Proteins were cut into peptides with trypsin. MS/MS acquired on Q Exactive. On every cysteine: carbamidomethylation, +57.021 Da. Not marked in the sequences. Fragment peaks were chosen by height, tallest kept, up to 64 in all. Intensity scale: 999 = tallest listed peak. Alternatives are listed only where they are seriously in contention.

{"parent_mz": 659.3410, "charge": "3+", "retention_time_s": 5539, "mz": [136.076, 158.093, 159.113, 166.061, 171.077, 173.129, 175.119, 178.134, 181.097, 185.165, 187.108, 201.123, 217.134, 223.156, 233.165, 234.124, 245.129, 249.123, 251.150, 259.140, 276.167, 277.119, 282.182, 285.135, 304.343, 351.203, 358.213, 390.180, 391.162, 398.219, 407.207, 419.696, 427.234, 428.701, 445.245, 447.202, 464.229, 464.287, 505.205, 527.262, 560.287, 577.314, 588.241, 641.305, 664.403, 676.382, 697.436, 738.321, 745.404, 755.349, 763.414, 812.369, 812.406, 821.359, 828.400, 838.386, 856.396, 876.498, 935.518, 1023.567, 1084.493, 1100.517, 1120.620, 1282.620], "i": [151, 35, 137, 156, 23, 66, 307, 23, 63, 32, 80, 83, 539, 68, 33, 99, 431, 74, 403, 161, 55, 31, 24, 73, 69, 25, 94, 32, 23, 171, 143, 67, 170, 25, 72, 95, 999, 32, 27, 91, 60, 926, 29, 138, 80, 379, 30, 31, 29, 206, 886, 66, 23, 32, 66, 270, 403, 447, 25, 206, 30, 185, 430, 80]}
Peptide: IHFENNTPFLSVLGMTR
Chance of being right: 0.99
Intensity explained: 88%
Bond coverage: 15 of 16
Precursor neutral mass: 1975.001 Da
Ion assignments:
ion	m/z
y1-NH3	158.093
SV-CO internal	159.113
LS-CO internal	173.129
y1	175.119
SV internal	187.108
LS internal	201.123
PF-CO internal	217.134
a2	223.156
PF internal	245.129
FE-CO internal	249.123
b2	251.150
y2-NH3	259.140
y2	276.167
FE internal	277.119
HF internal	285.135
PFL internal	358.213
y3-NH3	390.180
FEN internal	391.162
b3	398.219
y3	407.207
b7-H2O++	419.696
b7++	428.701
PFLS internal	445.245
y4-NH3	447.202
y4	464.229
FENN internal	505.205
b4	527.262
y5-NH3	560.287
y5	577.314
b5	641.305
y6	676.382
b6-NH3	738.321
y7-H2O	745.404
b6	755.349
y7	763.414
a7	828.400
b7-H2O	838.386
b7	856.396
y8	876.498
y9	1023.567
b9	1100.517
y10	1120.620
b11-H2O	1282.620